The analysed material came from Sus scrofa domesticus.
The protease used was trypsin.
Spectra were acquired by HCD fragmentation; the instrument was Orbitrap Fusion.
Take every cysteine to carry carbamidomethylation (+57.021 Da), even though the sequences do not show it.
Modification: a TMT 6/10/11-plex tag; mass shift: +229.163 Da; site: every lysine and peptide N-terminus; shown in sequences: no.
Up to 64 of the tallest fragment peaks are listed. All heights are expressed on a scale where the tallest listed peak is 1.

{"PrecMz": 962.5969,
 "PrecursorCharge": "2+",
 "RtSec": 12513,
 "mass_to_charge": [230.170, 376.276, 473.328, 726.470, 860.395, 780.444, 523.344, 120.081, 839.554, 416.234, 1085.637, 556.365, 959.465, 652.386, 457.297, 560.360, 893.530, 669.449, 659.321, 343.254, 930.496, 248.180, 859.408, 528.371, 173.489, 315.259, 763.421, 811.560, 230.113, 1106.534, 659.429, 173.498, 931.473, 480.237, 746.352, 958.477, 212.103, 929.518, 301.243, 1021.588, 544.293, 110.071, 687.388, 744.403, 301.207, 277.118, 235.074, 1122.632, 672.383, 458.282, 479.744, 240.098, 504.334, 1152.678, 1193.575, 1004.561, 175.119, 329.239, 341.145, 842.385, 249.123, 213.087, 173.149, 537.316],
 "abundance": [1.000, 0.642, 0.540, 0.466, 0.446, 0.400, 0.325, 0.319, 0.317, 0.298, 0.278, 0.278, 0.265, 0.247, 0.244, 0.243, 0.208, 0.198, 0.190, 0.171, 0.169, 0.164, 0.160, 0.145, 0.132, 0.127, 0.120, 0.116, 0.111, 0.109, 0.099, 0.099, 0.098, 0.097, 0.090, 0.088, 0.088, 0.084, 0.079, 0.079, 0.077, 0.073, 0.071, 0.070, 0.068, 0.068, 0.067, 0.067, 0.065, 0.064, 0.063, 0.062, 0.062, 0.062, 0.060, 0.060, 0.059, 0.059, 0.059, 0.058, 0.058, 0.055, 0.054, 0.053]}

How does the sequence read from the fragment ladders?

Precursor neutral mass is 1923.179 Da (m/z 962.5969, charge state 2+).

y ladder from the C-terminus, baseline water + proton = 19.018:
y1 376.276: +357.258 = K(+229.16)
y2 473.328: +97.052 = P
y3 560.360: +87.032 = S
y4 659.429: +99.069 = V
y(n) 1085.637: +426.208 = a gap that this step does not resolve
Last y -> MH+ (whole peptide): 838.55 = a gap that this step does not resolve

b series from the N-terminal end, starting value H+ (1.007):
b1 343.254: +342.247 = L/I with the terminal +229.16
b2 457.297: +114.043 = N
b3 556.365: +99.068 = V
b4 669.449: +113.084 = L/I
b5 726.470: +57.021 = G
b6 839.554: +113.084 = L/I
b(n) 1152.678: +313.124 = a gap that this step does not resolve

Across the two ladders, b 1152.678 to the complement of y 659.429: 113.09 = L/I

These singly charged ions give only part of the sequence: LNVLGL<gap 313.124>LVSPK. L stands for leucine or isoleucine, which have the same mass.

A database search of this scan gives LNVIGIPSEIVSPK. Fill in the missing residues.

Gap 313.124 -> PSE (313.127)
The peptide's calculated mass is 1923.181 Da.

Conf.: firm
Peak assignments:
230.170  whole tag
315.259  a1
343.254  b1
376.276  y1
457.297  b2
473.328  y2
528.371  a3
556.365  b3
560.360  y3
659.429  y4
669.449  b4
726.470  b5
811.560  a6
839.554  b6
1085.637  y8
1152.678  b9